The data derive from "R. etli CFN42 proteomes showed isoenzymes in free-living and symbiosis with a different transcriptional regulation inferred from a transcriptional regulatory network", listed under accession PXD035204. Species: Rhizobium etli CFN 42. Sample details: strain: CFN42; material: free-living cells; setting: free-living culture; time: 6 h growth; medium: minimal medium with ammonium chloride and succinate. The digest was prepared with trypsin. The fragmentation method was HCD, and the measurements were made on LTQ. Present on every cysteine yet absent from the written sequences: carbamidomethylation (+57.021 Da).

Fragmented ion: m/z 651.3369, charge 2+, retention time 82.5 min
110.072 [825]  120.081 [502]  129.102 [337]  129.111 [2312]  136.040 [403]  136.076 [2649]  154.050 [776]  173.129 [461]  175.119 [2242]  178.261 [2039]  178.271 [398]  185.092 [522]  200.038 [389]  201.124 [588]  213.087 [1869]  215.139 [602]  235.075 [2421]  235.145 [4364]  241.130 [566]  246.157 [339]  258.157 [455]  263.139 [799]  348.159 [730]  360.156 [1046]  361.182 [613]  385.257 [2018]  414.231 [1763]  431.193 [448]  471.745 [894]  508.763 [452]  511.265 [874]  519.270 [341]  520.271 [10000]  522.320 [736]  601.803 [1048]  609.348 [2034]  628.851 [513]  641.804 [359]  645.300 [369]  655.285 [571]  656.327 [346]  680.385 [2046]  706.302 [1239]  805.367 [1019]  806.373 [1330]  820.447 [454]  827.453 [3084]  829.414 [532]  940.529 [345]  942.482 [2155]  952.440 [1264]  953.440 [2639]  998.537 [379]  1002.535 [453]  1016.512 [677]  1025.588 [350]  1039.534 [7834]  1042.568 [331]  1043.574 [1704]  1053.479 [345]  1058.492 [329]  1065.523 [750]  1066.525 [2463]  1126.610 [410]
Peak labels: 175.119 y1 +R | 385.257 y3 +PL | 522.320 y4 +H | 609.348 y5 +S | 680.385 y6 +A | 827.453 y7 +F | 414.231 y7++ | 942.482 y8 +D | 471.745 y8++ | 1039.534 y9 +P | 520.271 y9++ | 601.803 y10++ +Y | 263.139 b2 +VY | 511.265 y9-H2O++ | 235.145 a2 | 185.092 int. PD-CO | 213.087 int. PD | 360.156 int. PDF | 431.193 int. PDFA | 655.285 int. PDFASH | 110.072 immonium H | 120.081 immonium F | 136.076 immonium Y
Likeliest peptide: VYPDFASHPLR [99%]
Mods: none
Elemental formula: C61H88N16O16
Theoretical neutral mass: 1300.6564 Da
Precursor mass error: +2.2 ppm
From protein: Adenine deaminase (RHE_CH00197, Q2KDR5)
Protein's organism: Rhizobium etli
Neutral mass: 1300.659 Da
Residues the ladder does not order: P9-L10